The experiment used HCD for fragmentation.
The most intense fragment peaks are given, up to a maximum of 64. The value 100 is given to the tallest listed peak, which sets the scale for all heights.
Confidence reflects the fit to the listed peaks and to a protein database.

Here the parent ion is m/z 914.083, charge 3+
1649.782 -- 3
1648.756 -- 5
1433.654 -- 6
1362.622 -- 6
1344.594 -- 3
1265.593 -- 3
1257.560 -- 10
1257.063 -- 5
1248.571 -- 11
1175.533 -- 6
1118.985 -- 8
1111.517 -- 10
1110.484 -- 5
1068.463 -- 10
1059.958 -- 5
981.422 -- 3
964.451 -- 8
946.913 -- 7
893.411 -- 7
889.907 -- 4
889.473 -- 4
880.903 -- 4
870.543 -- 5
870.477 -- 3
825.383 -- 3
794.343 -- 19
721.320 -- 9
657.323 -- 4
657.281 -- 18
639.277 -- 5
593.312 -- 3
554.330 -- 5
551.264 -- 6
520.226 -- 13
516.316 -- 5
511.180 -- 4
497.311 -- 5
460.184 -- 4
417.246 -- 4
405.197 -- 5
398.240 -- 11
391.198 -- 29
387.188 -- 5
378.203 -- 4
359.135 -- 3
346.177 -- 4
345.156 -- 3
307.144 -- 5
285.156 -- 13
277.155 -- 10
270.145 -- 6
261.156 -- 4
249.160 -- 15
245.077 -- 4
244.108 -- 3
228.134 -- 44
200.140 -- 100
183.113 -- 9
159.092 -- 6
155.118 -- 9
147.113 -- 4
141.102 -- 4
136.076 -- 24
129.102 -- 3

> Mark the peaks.
* 129.102 = y1-H2O
* 136.076 = Y immonium
* 147.113 = y1
* 159.092 = W immonium
* 200.140 = a2
* 228.134 = b2
* 244.108 = int GW
* 245.077 = int DE
* 249.160 = int IY-CO
* 277.155 = int IY
* 345.156 = int TGW
* 359.135 = int GWD
* 378.203 = int YLT
* 387.188 = y3-H2O
* 391.198 = b3
* 405.197 = y3
* 460.184 = int TGWD
* 511.180 = int HDEE
* 520.226 = y4
* 639.277 = y5-H2O
* 657.281 = y5
* 794.343 = y6
* 893.411 = y7
* 946.913 = y16++
* 964.451 = y8
* 1059.958 = y18-NH3++
* 1068.463 = y18++
* 1111.517 = y9
* 1118.985 = y19++
* 1175.533 = y20++
* 1248.571 = y10
* 1257.063 = y21++
* 1257.560 = y21++ iso1
* 1362.622 = y11
* 1433.654 = y12
* 1648.756 = y14

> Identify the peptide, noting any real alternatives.
1. NIYLTGWDESQANHFAVHHDEEK (firm, 99%)

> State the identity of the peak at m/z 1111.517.
Identity of m/z 1111.517: y9 - the last 9 residues (FAVHHDEEK), charge 1+.

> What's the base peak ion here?
The peak at m/z 200.140 belongs to a2, i.e. the first 2 residues (NI), charge 1+, minus CO.

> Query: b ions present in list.
b2 and b3.

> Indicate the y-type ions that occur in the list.
y1, y3, y4, y5, y6, y7, y8, y9, y10, y11, y12, y14, y16, y18, y19, y20 and y21.